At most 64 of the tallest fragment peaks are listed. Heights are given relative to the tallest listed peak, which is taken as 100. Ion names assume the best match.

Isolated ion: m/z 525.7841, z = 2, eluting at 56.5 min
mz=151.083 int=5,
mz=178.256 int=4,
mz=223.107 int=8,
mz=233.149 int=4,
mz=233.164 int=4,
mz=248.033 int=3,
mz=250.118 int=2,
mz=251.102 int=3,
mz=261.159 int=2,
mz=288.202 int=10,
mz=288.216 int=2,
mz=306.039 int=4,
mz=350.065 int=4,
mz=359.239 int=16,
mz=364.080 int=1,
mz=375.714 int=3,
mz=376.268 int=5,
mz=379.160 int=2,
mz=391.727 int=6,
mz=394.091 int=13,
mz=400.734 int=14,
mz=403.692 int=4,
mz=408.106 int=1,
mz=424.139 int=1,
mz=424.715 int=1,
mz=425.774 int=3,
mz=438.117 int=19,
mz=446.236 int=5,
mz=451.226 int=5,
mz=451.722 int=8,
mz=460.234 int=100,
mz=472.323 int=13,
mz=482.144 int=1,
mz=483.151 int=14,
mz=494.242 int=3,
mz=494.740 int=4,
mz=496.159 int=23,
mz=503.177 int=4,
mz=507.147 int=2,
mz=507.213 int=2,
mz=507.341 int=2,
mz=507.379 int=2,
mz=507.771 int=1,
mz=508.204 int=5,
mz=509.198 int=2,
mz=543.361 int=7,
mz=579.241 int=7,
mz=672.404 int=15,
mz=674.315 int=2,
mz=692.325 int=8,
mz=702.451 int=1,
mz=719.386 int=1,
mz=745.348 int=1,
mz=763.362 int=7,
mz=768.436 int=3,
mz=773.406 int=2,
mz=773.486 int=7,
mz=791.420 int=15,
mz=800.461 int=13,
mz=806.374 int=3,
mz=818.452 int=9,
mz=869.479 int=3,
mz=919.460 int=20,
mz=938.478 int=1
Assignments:
- 460.234: b8 2+
- 919.460: b8
- 359.239: y3
- 672.404: y6
- 400.734: y7 2+
- 800.461: y7
- 472.323: y4
- 288.202: y2
- 692.325: b6
- 451.722: b8-NH3 2+
- 223.107: a2
- 763.362: b7
- 543.361: y5
- 579.241: b5
- 391.727: y7-H2O 2+
- 451.226: b8-H2O 2+
- 508.204: b4
- 251.102: b2
- 379.160: b3
- 674.315: b6-H2O
- 745.348: b7-H2O
Suggested sequence: SYQEALARL
Confidence: very high, 99%
Chemical formula: C46H75N13O15
Calculated monoisotopic mass: 1049.5506 Da
Matched intensity: 58%
Backbone bonds with an ion: 7 of 8
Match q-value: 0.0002
From protein: Glial fibrillary acidic protein (GFAP, P14136)
Organism: Homo sapiens
Stretches of unproven order: S1-Y2
Likely co-fragmented peptide: NYATRIVTL [z=2] - y2 233.149, y6 702.451, b6 719.386, y7 773.486, b7 818.452

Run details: This one is from Homo sapiens. Tissue lysed in CHAPS buffer; HLA-I (W6/32) and HLA-II (Tü39/L243) immunoaffinity purification, TFA elution, ultrafiltration; some ZipTip C18 desalted, others direct injection; label-free DDA on Orbitrap Fusion Lumos. Sample details: material: brain tumor tissue; clinical group: medulloblastoma; extract: HLA class I immunoprecipitation (W6/32). The peptides were measured without protease digestion. Instrument and fragmentation method: Orbitrap Fusion Lumos, CID.